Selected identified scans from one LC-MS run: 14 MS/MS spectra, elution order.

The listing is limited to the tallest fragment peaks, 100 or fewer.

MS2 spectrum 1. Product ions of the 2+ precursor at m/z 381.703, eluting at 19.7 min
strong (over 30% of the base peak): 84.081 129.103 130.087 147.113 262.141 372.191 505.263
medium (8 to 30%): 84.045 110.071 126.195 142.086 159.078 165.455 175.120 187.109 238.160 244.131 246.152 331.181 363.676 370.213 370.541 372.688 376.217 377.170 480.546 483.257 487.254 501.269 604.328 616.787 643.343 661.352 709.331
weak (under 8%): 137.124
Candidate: TGVKDDK
Match probability: 0.99
Not ruled out: nothing close
Intensity explained: 67%; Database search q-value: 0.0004; Protein match: Glucan-binding YG repeat protein (ABID13_002364, A0ABV2FXG7); Order not shown by the fragments: none
Explained peaks: 147.113 [y1]; 262.141 [y2]; 377.170 [y3]; 505.263 [y4]; 604.328 [y5]; 661.352 [y6]; 331.181 [y6++]; 159.078 [b2]; 501.269 [b5]; 129.103 [y1-H2O]; 130.087 [y1-NH3]; 244.131 [y2-H2O]; 487.254 [y4-H2O]; 643.343 [y6-H2O]; 483.257 [b5-H2O]; 84.081 [Imm-K-NH3]

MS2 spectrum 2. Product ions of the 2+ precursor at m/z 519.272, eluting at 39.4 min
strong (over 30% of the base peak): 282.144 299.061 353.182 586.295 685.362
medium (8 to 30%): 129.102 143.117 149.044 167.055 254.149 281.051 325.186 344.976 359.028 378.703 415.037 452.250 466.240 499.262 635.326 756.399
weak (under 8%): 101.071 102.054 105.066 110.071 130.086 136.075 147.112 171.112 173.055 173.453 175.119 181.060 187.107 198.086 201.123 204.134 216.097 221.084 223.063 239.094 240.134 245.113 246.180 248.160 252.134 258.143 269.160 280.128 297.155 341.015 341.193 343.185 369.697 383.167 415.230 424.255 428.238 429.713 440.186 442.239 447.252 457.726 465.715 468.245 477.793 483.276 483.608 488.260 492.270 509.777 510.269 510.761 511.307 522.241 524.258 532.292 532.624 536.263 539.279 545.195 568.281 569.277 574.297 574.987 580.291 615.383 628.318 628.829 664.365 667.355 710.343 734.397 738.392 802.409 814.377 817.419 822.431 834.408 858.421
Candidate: (pyro)-QAVAVSGTHGK
Match probability: 0.99
Not ruled out: nothing close
Intensity explained: 57%; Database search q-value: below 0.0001; Order not shown by the fragments: Q1-A2
Explained peaks: 147.112 [y1]; 204.134 [y2]; 341.193 [y3]; 442.239 [y4]; 499.262 [y5]; 586.295 [y6]; 685.362 [y7]; 343.185 [y7++]; 756.399 [y8]; 378.703 [y8++]; 428.238 [y9++]; 282.144 [b3]; 353.182 [b4]; 452.250 [b5]; 539.279 [b6]; 834.408 [b9]; 129.102 [y1-H2O]; 130.086 [y1-NH3]; 187.107 [y2-NH3]; 568.281 [y6-H2O]; 667.355 [y7-H2O]; 738.392 [y8-H2O]; 369.697 [y8-H2O++]; 254.149 [a3]; 325.186 [a4]; 424.255 [a5]; 510.269 [parent-H2O++]; 510.761 [parent-NH3++]; 143.117 [internal-AV-CO]; 171.112 [internal-AV]; 240.134 [internal-AVS-H2O]; 258.143 [internal-AVS]; 383.167 [internal-SGTH]; 101.071 [Imm-Q]; 110.071 [Imm-H]

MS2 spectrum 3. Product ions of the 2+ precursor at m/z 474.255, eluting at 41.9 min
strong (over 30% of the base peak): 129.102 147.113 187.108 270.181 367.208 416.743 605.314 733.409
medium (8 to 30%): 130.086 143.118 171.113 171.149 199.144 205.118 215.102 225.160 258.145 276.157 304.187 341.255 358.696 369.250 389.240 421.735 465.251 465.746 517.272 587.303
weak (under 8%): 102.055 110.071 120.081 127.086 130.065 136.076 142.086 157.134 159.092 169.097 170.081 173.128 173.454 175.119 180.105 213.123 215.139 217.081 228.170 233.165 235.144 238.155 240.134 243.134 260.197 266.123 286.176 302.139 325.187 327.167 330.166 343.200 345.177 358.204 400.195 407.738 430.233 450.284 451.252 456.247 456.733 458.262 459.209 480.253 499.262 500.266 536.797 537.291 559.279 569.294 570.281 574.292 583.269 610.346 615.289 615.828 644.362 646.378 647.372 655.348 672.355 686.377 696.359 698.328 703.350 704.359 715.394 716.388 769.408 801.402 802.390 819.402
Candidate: DVKSELEK
Match probability: 0.99
Not ruled out: nothing close
Intensity explained: 65%; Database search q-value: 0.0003; Protein match: Large ribosomal subunit protein uL18 (rplR, C0CVH1); Order not shown by the fragments: none
Explained peaks: 147.113 [y1]; 276.157 [y2]; 389.240 [y3]; 605.314 [y5]; 733.409 [y6]; 367.208 [y6++]; 416.743 [y7++]; 215.102 [b2]; 343.200 [b3]; 430.233 [b4]; 559.279 [b5]; 672.355 [b6]; 801.402 [b7]; 129.102 [y1-H2O]; 130.086 [y1-NH3]; 258.145 [y2-H2O]; 500.266 [y4-H2O]; 587.303 [y5-H2O]; 715.394 [y6-H2O]; 716.388 [y6-NH3]; 358.204 [y6-H2O++]; 358.696 [y6-NH3++]; 407.738 [y7-H2O++]; 325.187 [b3-H2O]; 187.108 [a2]; 644.362 [a6]; 465.251 [parent-H2O++]; 465.746 [parent-NH3++]; 215.139 [internal-EL-CO]; 217.081 [internal-SE]; 228.170 [internal-VK]; 243.134 [internal-EL]; 327.167 [internal-KSE-H2O]; 330.166 [internal-SEL]; 345.177 [internal-KSE]; 458.262 [internal-KSEL]; 459.209 [internal-SELE]; 102.055 [Imm-E]

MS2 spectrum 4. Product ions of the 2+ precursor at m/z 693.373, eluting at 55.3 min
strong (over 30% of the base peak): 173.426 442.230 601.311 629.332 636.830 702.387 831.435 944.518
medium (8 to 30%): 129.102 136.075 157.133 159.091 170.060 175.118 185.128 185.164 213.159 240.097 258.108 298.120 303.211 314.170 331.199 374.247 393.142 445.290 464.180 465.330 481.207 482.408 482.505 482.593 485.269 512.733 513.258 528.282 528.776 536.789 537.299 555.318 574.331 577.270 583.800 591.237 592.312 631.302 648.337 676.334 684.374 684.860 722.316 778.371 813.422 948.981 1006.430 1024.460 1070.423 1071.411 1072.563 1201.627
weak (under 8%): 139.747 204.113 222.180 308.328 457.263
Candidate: LAEQIEQEAAKR
Match probability: 0.99
Not ruled out: nothing close
Intensity explained: 54%; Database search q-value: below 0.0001; Protein match: Pyridoxal phosphate homeostasis protein (CLOSTASPAR_06074, C0D9X4); Order not shown by the fragments: none
Explained peaks: 175.118 [y1]; 303.211 [y2]; 374.247 [y3]; 445.290 [y4]; 574.331 [y5]; 702.387 [y6]; 831.435 [y7]; 944.518 [y8]; 1072.563 [y9]; 536.789 [y9++]; 1201.627 [y10]; 601.311 [y10++]; 636.830 [y11++]; 185.128 [b2]; 314.170 [b3]; 442.230 [b4]; 555.318 [b5]; 813.422 [y7-H2O]; 528.282 [y9-NH3++]; 592.312 [y10-H2O++]; 537.299 [b5-H2O]; 157.133 [a2]; 684.374 [parent-H2O++]; 684.860 [parent-NH3++]; 240.097 [internal-EQ-H2O]; 258.108 [internal-EQ]

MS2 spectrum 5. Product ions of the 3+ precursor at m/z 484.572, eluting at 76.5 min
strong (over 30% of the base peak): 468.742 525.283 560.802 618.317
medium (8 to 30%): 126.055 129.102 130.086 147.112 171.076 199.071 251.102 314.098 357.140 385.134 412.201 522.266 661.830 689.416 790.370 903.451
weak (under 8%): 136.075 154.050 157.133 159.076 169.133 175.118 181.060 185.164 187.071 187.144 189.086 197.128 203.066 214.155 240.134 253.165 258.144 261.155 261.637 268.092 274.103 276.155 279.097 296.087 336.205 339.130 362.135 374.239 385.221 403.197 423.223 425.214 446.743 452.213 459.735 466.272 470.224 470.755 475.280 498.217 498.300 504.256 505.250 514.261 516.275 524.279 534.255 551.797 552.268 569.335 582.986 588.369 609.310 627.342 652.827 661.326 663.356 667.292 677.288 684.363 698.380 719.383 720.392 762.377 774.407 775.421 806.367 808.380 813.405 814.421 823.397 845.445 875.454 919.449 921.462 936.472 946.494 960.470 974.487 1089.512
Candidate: ESDAILRDEFEK
Match probability: 0.99
Not ruled out: nothing close
Intensity explained: 64%; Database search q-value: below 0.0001; Protein match: GMP synthase (glutamine-hydrolyzing) (guaA, C0D658); Order not shown by the fragments: none
Explained peaks: 147.112 [y1]; 276.155 [y2]; 423.223 [y3]; 552.268 [y4]; 667.292 [y5]; 823.397 [y6]; 412.201 [y6++]; 936.472 [y7]; 468.742 [y7++]; 525.283 [y8++]; 560.802 [y9++]; 618.317 [y10++]; 661.830 [y11++]; 129.102 [y1-H2O]; 130.086 [y1-NH3]; 258.144 [y2-H2O]; 534.255 [y4-H2O]; 806.367 [y6-NH3]; 403.197 [y6-H2O++]; 919.449 [y7-NH3]; 459.735 [y7-H2O++]; 516.275 [y8-H2O++]; 551.797 [y9-H2O++]; 609.310 [y10-H2O++]; 652.827 [y11-H2O++]; 199.071 [b2-H2O]; 314.098 [b3-H2O]; 385.134 [b4-H2O]; 498.217 [b5-H2O]; 189.086 [a2]; 159.076 [internal-DA-CO]; 187.071 [internal-DA]; 203.066 [internal-SD]; 274.103 [internal-SDA]; 385.221 [internal-LRD]; 498.300 [internal-ILRD]; 514.261 [internal-LRDE]

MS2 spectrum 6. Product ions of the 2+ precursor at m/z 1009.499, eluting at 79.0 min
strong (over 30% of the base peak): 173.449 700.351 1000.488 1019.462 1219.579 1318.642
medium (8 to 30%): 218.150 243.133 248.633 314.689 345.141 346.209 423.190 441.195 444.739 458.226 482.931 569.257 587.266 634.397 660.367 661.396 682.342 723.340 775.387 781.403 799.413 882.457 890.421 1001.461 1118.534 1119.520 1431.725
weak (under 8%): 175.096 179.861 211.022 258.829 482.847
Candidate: ELTDQIVTVEDDEGKQAK
Match probability: 0.99
Not ruled out: nothing close
Intensity explained: 72%; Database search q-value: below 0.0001; Protein match: DUF2611 domain-containing protein (CLOSTASPAR_06428, C0DAX3); Order not shown by the fragments: E1-L2, T3-Q5, E13-K15, A17-K18
Explained peaks: 218.150 [y2]; 346.209 [y3]; 660.367 [y6]; 775.387 [y7]; 890.421 [y8]; 1019.462 [y9]; 1118.534 [y10]; 1219.579 [y11]; 1318.642 [y12]; 1431.725 [y13]; 243.133 [b2]; 587.266 [b5]; 700.351 [b6]; 799.413 [b7]; 1001.461 [y9-H2O]; 441.195 [b4-H2O]; 569.257 [b5-H2O]; 682.342 [b6-H2O]; 781.403 [b7-H2O]; 882.457 [b8-H2O]; 1000.488 [parent-H2O++]; 345.141 [internal-TDQ]; 458.226 [internal-LTDQ]

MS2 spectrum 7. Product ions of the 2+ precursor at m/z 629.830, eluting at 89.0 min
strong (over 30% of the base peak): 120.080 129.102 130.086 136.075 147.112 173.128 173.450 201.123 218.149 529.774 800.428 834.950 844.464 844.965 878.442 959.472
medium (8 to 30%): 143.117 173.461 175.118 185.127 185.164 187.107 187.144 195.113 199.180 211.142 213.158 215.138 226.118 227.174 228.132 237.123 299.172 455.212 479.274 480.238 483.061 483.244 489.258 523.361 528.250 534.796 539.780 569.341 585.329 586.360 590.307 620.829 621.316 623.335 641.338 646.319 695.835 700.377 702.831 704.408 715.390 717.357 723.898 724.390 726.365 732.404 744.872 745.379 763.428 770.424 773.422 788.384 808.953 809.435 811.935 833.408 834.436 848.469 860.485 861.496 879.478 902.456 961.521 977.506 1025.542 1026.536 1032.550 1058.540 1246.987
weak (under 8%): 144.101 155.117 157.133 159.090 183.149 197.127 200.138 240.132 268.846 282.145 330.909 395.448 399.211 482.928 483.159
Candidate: SIVGNFLEHSR
Match probability: 0.99
Not ruled out: nothing close
Intensity explained: 20%; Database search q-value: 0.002; Order not shown by the fragments: S1-I2, N5-F6, H9-S10
Explained peaks: 175.118 [y1]; 399.211 [y3]; 528.250 [y4]; 641.338 [y5]; 902.456 [y7]; 959.472 [y8]; 480.238 [y8++]; 1058.540 [y9]; 529.774 [y9++]; 201.123 [b2]; 173.128 [a2]; 620.829 [parent-H2O++]; 621.316 [parent-NH3++]; 120.080 [Imm-F]
Looks chimeric with: RLGLEYKPQPIAWDAK, charge 3, m/z 629.02; its peaks: 147.112 [y1]; 218.149 [y2]; 569.341 [b5]; 732.404 [b6]; 800.428 [y7]; 1025.542 [y9]

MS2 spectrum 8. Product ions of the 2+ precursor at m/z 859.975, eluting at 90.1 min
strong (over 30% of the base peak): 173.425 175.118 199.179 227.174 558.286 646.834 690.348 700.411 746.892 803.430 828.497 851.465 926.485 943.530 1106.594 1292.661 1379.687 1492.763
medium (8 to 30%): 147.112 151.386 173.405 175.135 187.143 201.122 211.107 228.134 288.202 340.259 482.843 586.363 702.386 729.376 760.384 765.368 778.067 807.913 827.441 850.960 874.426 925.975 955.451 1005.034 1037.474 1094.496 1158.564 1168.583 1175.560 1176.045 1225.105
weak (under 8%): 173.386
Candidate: LLLSGEYDKNNAILR
Match probability: 0.99
Not ruled out: nothing close
Intensity explained: 69%; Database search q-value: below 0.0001; Protein match: Peptide chain release factor 2 (prfB, C0CVC7); Order not shown by the fragments: G5-E6, N11-I13
Explained peaks: 175.118 [y1]; 288.202 [y2]; 586.363 [y5]; 700.411 [y6]; 828.497 [y7]; 943.530 [y8]; 1106.594 [y9]; 1292.661 [y11]; 646.834 [y11++]; 1379.687 [y12]; 690.348 [y12++]; 1492.763 [y13]; 746.892 [y13++]; 803.430 [y14++]; 227.174 [b2]; 340.259 [b3]; 558.286 [b10-H2O++]; 199.179 [a2]; 850.960 [parent-H2O++]; 851.465 [parent-NH3++]; 201.122 [internal-LS]

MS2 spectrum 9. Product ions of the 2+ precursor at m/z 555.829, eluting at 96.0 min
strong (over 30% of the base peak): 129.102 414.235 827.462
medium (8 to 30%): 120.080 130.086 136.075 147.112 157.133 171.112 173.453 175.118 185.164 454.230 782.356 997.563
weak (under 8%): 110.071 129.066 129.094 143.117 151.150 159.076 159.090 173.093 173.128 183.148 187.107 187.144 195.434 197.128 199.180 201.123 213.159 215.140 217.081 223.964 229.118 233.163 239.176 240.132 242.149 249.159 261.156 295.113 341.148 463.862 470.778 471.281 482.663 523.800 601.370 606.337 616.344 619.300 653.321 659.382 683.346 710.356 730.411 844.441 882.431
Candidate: IGIPENILNK
Match probability: 0.99
Not ruled out: nothing close
Intensity explained: 51%; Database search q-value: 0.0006; Order not shown by the fragments: N6-L8
Explained peaks: 147.112 [y1]; 261.156 [y2]; 601.370 [y5]; 730.411 [y6]; 827.462 [y7]; 414.235 [y7++]; 470.778 [y8++]; 997.563 [y9]; 171.112 [b2]; 129.102 [y1-H2O]; 130.086 [y1-NH3]; 143.117 [a2]; 341.148 [internal-PEN]; 454.230 [internal-IPEN]; 471.281 [y8++ M+1]

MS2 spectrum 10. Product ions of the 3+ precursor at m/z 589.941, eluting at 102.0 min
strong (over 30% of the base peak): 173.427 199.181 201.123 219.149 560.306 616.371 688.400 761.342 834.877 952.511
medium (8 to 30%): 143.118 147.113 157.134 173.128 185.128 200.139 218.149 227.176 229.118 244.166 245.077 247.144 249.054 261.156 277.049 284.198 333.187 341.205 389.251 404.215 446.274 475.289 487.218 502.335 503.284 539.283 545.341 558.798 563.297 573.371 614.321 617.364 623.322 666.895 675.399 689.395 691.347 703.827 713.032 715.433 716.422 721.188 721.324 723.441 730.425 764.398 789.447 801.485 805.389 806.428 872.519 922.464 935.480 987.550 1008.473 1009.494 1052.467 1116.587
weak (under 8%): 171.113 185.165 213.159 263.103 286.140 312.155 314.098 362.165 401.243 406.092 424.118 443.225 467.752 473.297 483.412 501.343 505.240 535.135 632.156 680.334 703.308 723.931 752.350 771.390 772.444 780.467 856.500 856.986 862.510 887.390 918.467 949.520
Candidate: VFDC[+58.0055]EEDAIDAIKGGK
Match probability: 0.90
Not ruled out: nothing close
Protein match: Dihydroxy-acid dehydratase (ilvD, A0ABV1D699)
Explained peaks: 147.113 [y1]; 261.156 [y3]; 389.251 [y4]; 502.335 [y5]; 573.371 [y6]; 688.400 [y7]; 801.485 [y8]; 401.243 [y8++]; 872.519 [y9]; 987.550 [y10]; 1116.587 [y11]; 558.798 [y11++]; 623.322 [y12++]; 703.827 [y13++]; 761.342 [y14++]; 834.877 [y15++]; 247.144 [b2]; 614.321 [y12-H2O++]; 219.149 [a2]; 406.092 [internal-DC[+58.0055]E]; 424.118 [internal-FDC[+58.0055]]; 535.135 [internal-DC[+58.0055]EE]

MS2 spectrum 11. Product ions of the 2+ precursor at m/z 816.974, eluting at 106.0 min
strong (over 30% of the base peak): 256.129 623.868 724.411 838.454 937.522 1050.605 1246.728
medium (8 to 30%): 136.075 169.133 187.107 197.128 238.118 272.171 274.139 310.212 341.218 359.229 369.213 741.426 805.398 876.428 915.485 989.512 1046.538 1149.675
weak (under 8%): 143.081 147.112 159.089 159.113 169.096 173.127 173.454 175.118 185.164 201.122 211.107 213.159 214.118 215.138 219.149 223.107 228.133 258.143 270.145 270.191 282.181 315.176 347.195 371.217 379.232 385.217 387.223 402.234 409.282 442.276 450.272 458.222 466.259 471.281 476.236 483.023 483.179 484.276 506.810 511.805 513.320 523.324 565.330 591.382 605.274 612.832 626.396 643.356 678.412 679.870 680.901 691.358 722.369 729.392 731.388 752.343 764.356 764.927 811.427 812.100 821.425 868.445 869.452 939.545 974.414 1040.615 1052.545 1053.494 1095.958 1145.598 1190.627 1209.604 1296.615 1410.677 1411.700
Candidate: VSSLPVIVNPNAGLPR
Match probability: 0.99
Not ruled out: nothing close
Intensity explained: 59%; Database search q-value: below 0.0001; Protein match: Methionine synthase (CLOSTASPAR_04313, C0D4W7); Order not shown by the fragments: V1-S2, P10-N11, G13-L14
Explained peaks: 175.118 [y1]; 272.171 [y2]; 442.276 [y4]; 513.320 [y5]; 724.411 [y7]; 838.454 [y8]; 937.522 [y9]; 1050.605 [y10]; 1149.675 [y11]; 1246.728 [y12]; 623.868 [y12++]; 187.107 [b2]; 274.139 [b3]; 387.223 [b4]; 484.276 [b5]; 821.425 [y8-NH3]; 169.096 [b2-H2O]; 256.129 [b3-H2O]; 369.213 [b4-H2O]; 565.330 [b6-H2O]; 678.412 [b7-H2O]; 159.113 [a2]; 359.229 [a4]; 169.133 [internal-PV-CO]; 173.127 [internal-SL-CO]; 185.164 [internal-VI-CO]; 197.128 [internal-PV]; 201.122 [internal-SL]; 213.159 [internal-VI]; 214.118 [internal-VN]; 310.212 [internal-LPV]; 409.282 [internal-PVIV]; 523.324 [internal-PVIVN]

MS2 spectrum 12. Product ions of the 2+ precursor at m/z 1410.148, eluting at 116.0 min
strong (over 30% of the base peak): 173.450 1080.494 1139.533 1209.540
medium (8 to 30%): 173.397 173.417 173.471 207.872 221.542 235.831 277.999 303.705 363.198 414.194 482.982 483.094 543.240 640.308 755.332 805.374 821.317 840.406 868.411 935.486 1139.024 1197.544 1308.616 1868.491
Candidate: EGNIEPSILEANDEVEPDLDNYSTR
Match probability: 0.90
Not ruled out: nothing close
Intensity explained: 52%; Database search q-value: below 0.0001; Order not shown by the fragments: E1-I4, P6-I8, L9-E14, P17-D18, N21-Y22, S23-R25
Explained peaks: 363.198 [y3]; 640.308 [y5]; 755.332 [y6]; 868.411 [y7]; 1080.494 [y9]; 1209.540 [y10]; 1308.616 [y11]; 1139.024 [y20++]; 414.194 [b4]; 543.240 [b5]; 840.406 [b8]; 935.486 [b9-H2O]

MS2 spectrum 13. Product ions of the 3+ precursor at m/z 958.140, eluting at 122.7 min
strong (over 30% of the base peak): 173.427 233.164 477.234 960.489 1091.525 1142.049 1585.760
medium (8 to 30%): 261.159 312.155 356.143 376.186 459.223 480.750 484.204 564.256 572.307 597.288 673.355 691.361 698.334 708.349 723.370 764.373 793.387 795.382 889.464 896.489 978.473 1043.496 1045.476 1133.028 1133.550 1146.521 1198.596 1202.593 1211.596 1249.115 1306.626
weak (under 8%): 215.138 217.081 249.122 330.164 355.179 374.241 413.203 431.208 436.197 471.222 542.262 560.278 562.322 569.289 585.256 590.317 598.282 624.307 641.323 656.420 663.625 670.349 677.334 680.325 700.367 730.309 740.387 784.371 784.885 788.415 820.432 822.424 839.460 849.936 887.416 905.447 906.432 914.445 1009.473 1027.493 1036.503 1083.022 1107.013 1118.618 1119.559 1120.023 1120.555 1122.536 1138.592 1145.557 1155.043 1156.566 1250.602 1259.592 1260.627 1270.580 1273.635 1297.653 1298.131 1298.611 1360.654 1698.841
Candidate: FIDTITPEEQLPQTLTSYSPC[+58.0055]FRK
Match probability: 0.90
Not ruled out: nothing close
Explained peaks: 708.349 [y5]; 795.382 [y6]; 1045.476 [y8]; 1146.521 [y9]; 1259.592 [y10]; 1360.654 [y11]; 1585.760 [y13]; 793.387 [y13++]; 1698.841 [y14]; 849.936 [y14++]; 978.473 [y16++]; 1091.525 [y18++]; 1142.049 [y19++]; 1198.596 [y20++]; 1249.115 [y21++]; 1306.626 [y22++]; 261.159 [b2]; 376.186 [b3]; 477.234 [b4]; 590.317 [b5]; 691.361 [b6]; 788.415 [b7]; 784.371 [y13-H2O++]; 905.447 [y15-NH3++]; 1083.022 [y18-NH3++]; 459.223 [b4-H2O]; 572.307 [b5-H2O]; 673.355 [b6-H2O]; 233.164 [a2]; 562.322 [a5]; 215.138 [internal-TI]; 217.081 [internal-DT]; 312.155 [internal-IDT-H2O]; 330.164 [internal-IDT]; 356.143 [internal-PEE]; 484.204 [internal-PEEQ]; 597.288 [internal-PEEQL]

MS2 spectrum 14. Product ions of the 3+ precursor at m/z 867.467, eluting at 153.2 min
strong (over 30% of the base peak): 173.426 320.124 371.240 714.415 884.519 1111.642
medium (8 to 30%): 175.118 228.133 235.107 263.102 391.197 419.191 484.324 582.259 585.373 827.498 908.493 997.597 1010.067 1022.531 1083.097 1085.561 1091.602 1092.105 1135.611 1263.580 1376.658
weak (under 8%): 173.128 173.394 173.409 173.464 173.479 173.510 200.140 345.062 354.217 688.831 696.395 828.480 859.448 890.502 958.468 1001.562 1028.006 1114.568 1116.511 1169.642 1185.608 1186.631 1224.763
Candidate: DFGVYPAAHSAFLLNLGLETLPVR
Match probability: 0.99
Not ruled out: nothing close
Intensity explained: 75%; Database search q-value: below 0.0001; Order not shown by the fragments: D1-F2, P6-A8, H9-A11, P22-V23
Explained peaks: 175.118 [y1]; 371.240 [y3]; 484.324 [y4]; 585.373 [y5]; 714.415 [y6]; 827.498 [y7]; 884.519 [y8]; 997.597 [y9]; 1111.642 [y10]; 890.502 [y16++]; 1010.067 [y19++]; 1091.602 [y20++]; 1169.642 [y22++]; 263.102 [b2]; 320.124 [b3]; 419.191 [b4]; 582.259 [b5]; 1116.511 [b11]; 1263.580 [b12]; 1376.658 [b13]; 688.831 [b13++]; 354.217 [y3-NH3]; 696.395 [y6-H2O]; 1001.562 [y19-NH3++]; 1083.097 [y20-NH3++]; 235.107 [a2]; 391.197 [a4]; 200.140 [internal-LN-CO]; 228.133 [internal-LN]; 1092.105 [y20++ M+1]

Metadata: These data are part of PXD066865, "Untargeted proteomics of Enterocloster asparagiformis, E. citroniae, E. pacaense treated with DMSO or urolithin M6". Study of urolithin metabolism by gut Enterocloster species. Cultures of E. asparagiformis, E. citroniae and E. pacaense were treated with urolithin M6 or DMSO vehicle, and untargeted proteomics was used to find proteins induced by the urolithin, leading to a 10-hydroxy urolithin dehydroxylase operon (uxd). Conditions of this sample: material: cell lysate; treatment: vehicle (DMSO); time: 4 h. The protease used was trypsin. Tandem mass spectra were obtained on Orbitrap Fusion.